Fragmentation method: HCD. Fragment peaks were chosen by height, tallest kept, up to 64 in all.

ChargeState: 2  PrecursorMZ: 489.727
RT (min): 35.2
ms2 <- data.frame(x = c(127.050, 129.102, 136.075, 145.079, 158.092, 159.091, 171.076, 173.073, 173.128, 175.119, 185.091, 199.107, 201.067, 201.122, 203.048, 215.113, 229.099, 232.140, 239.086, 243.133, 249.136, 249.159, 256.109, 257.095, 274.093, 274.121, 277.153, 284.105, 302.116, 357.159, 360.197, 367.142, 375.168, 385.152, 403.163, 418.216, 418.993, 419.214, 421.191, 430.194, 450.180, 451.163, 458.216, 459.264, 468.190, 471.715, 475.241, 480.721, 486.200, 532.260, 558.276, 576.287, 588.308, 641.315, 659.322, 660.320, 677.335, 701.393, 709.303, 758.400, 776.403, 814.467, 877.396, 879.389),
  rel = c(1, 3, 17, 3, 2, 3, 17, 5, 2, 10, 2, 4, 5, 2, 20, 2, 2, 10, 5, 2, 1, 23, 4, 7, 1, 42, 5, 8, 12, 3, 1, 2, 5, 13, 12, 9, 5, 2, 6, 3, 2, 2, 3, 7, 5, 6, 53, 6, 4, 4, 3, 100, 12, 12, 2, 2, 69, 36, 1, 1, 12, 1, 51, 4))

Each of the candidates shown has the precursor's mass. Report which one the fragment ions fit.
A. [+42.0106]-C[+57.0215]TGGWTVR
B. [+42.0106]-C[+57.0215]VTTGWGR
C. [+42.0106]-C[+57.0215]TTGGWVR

Choice B, [+42.0106]-C[+57.0215]VTTGWGR. Ion matches (b and y): 3 for A, 10 for B and 3 for C.

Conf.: secure
Matched peaks: {"y1-NH3": 158.092, "immonium W": 159.091, "int VT-CO": 173.128, "y1": 175.119, "int VT": 201.122, "b1": 203.048, "y2-NH3": 215.113, "y2": 232.140, "a2": 274.121, "b2-H2O": 284.105, "b2": 302.116, "a3": 375.168, "b3-H2O": 385.152, "b3": 403.163, "y3": 418.216, "y4-NH3": 458.216, "y4": 475.241, "precursor-H2O²⁺": 480.721, "b4-H2O": 486.200, "y5-H2O": 558.276, "y5": 576.287, "y6-H2O": 659.322, "y6": 677.335, "y7-H2O": 758.400, "y7": 776.403}